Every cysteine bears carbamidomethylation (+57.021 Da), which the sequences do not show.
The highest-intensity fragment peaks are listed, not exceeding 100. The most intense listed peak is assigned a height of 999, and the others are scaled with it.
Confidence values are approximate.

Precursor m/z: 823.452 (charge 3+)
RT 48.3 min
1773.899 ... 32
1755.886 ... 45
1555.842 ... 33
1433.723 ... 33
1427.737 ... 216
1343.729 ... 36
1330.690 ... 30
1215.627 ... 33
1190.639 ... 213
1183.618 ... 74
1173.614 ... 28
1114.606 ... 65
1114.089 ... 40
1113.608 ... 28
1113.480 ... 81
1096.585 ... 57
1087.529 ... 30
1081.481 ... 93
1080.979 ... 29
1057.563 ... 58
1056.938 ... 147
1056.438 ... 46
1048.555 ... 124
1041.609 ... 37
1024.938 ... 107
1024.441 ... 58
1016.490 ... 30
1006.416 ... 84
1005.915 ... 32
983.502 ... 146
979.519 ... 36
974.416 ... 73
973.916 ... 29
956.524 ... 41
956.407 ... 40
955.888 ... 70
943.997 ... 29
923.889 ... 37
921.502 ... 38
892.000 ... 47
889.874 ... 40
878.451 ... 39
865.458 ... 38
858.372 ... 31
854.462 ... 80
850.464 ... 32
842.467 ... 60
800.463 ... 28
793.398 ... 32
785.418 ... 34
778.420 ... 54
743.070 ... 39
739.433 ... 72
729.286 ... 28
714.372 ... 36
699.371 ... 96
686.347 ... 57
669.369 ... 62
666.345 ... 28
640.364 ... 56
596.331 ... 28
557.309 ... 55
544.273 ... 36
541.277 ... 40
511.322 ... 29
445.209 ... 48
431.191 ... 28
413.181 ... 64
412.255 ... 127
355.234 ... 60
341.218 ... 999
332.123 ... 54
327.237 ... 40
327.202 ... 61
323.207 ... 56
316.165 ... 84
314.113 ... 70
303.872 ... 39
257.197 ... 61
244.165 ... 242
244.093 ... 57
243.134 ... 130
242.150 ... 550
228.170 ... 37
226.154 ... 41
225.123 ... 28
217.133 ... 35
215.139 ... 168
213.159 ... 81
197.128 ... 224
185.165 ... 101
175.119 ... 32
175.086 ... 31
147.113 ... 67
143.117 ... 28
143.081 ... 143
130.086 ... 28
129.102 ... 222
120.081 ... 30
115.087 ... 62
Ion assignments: 147.113 y1 | 244.165 y2 | 341.218 y3 | 412.255 y4 | 511.322 y5 | 640.364 y6 | 739.433 y7 | 854.462 y8 | 983.502 y9 | 1096.585 y10 | 1183.618 y11 | 1330.690 y12 | 1427.737 y13 | 714.372 y13++ | 1555.842 y14 | 778.420 y14++ | 842.467 y15++ | 892.000 y16++ | 956.524 y17++ | 1057.563 y18++ | 743.070 y19+++ | 143.081 b2 | 242.150 b3 | 355.234 b4 | 557.309 b5 | 686.347 b6 | 785.418 b7 | 1041.609 b9 | 865.458 b15++ | 979.519 b17++ | 129.102 y1-H2O | 130.086 y1-NH3 | 226.154 y2-H2O | 323.207 y3-H2O | 1048.555 y18-H2O++ | 1190.639 y21-NH3++ | 115.087 a2 | 327.237 a4 | 185.165 int(VL-CO) | 213.159 int(VL) | 215.139 int(IE-CO) | 225.123 int(IE-H2O) | 228.170 int(VK) | 243.134 int(IE) | 257.197 int(KK) | 314.113 int(W[Oxidation]E-H2O) | 316.165 int(LW[Oxidation]) | 332.123 int(W[Oxidation]E) | 413.181 int(W[Oxidation]EV-H2O) | 431.191 int(W[Oxidation]EV) | 445.209 int(LW[Oxidation]E) | 544.273 int(VLW[Oxidation]E) | 120.081 imm(F)
Assignment: AAVLW[Oxidation]EVKKPFSIEDVEVAPPK, probability 0.90
PTMs: oxidation on W5
Molecular formula: C116H182N26O33
Calculated mass: 2467.3363 Da
Explained intensity: 69%
From protein: All-trans-retinol dehydrogenase [NAD(+)] ADH1B (ADH1B, P00325)
Protein positions: 12-33

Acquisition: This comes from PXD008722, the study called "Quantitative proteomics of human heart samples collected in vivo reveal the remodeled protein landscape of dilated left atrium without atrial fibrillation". Sample organism: Homo sapiens. The protease here was trypsin. Instrument: Q Exactive; fragmentation: HCD.